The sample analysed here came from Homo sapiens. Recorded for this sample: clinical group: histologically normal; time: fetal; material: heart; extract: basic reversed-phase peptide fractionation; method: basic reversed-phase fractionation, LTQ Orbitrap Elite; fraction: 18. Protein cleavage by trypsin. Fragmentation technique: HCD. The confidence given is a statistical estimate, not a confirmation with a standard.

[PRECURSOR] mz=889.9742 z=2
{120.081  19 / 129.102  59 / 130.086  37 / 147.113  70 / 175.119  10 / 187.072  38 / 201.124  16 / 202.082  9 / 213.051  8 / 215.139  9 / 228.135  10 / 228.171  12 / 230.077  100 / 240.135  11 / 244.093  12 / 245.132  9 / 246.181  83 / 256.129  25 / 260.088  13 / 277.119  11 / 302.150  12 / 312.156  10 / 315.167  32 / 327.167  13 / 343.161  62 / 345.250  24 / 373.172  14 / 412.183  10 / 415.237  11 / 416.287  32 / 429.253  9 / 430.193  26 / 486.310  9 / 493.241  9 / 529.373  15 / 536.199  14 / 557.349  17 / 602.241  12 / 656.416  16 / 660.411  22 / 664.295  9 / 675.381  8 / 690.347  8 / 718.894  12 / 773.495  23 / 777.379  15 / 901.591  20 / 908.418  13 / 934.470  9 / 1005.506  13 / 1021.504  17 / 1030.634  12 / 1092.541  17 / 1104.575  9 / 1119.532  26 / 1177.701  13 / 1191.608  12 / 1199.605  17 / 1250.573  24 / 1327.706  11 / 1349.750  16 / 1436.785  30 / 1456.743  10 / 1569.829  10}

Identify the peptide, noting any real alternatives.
{"[Carbamyl]-GELSGDFEKLMLAVVK": "99%"}

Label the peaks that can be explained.
imm F (120.081) | y1-H2O (129.102) | y1-NH3 (130.086) | y1 (147.113) | LS internal (201.124) | a2 (202.082) | y2-H2O (228.171) | b2 (230.077) | LM internal (245.132) | y2 (246.181) | SGD internal (260.088) | FE internal (277.119) | a3 (315.167) | b3 (343.161) | y3 (345.250) | LSGD internal (373.172) | b4-H2O (412.183) | MLAV internal (415.237) | y4 (416.287) | LMLA internal (429.253) | b4 (430.193) | KLML internal (486.310) | y5 (529.373) | b6 (602.241) | y6 (660.411) | y12^2 (675.381) | y13^2 (718.894) | y7 (773.495) | y8 (901.591) | y9 (1030.634) | b10 (1119.532) | y10 (1177.701) | b11 (1250.573) | y12 (1349.750) | y13 (1436.785)